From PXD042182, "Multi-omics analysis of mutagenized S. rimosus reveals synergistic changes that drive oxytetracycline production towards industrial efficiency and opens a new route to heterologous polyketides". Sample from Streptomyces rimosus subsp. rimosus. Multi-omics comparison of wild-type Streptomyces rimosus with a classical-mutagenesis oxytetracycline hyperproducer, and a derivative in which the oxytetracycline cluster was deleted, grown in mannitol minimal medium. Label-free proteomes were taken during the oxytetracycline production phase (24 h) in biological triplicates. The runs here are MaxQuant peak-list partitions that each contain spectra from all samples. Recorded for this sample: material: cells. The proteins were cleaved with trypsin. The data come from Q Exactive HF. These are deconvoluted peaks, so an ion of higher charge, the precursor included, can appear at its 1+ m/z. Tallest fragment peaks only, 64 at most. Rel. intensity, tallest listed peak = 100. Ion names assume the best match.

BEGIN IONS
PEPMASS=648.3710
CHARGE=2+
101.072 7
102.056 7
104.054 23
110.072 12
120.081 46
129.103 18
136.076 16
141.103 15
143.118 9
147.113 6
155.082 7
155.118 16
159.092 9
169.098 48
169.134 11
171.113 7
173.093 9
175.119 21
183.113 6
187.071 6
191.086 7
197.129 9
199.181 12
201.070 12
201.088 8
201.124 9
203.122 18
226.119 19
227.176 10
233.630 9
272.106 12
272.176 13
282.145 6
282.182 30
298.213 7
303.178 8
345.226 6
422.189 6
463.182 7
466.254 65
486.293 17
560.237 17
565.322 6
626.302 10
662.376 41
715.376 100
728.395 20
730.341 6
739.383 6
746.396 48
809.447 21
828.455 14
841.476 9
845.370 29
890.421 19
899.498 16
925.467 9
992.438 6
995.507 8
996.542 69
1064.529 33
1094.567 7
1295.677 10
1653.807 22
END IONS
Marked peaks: 175.119 y1, 183.113 b2-H2O, 201.124 b2, 282.182 b3-H2O, 345.226 y3, 715.376 y7, 828.455 y8, 899.498 y9, 996.542 y10
Likeliest peptide: LSVPALPGTDAVR (99%)
Modifications: none
Chemical formula: C57H98N16O18
Matched intensity: 24%
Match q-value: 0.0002
Source protein: Enhanced intracellular survival protein (eis4, A0ABY3Z7N5)
Protein positions: 144-156
Species: Streptomyces rimosus